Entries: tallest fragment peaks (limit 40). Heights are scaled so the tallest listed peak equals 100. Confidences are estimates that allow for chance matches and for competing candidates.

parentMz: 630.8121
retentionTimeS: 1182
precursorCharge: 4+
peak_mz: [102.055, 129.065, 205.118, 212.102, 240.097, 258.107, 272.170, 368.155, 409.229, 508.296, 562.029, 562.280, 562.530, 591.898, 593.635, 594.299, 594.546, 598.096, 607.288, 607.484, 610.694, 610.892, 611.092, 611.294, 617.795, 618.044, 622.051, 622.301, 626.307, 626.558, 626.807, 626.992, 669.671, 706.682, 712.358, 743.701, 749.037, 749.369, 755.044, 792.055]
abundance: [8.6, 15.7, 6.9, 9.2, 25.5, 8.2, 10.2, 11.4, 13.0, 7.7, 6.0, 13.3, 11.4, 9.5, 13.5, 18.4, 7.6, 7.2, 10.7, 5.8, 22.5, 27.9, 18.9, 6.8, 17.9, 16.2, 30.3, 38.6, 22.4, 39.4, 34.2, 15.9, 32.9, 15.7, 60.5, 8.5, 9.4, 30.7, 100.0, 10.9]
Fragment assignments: 102.055 [a1+], 205.118 [y3++], 240.097 [b2-H2O+], 258.107 [b2+], 272.170 [y2+], 368.155 [b3-H2O+], 409.229 [y3+], 508.296 [y4+], 593.635 [y15+++], 626.307 [parent-H2O++++], 626.558 [parent-NH3++++], 626.807 [parent-NH3++++ isotope], 669.671 [y17+++], 712.358 [y18+++], 755.044 [y19+++]
Sequence: EQQQEVVSRNRNEQESAVHPR
How sure: fairly confident, 90%
Not ruled out: n/a
Matched intensity: 51%
Protein's organism: Homo sapiens
Residues the ladder does not order: E1-Q2, E5-V6, V7-A17, P20-R21

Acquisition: The biological material was derived from Homo sapiens. Fragment ions were generated by HCD.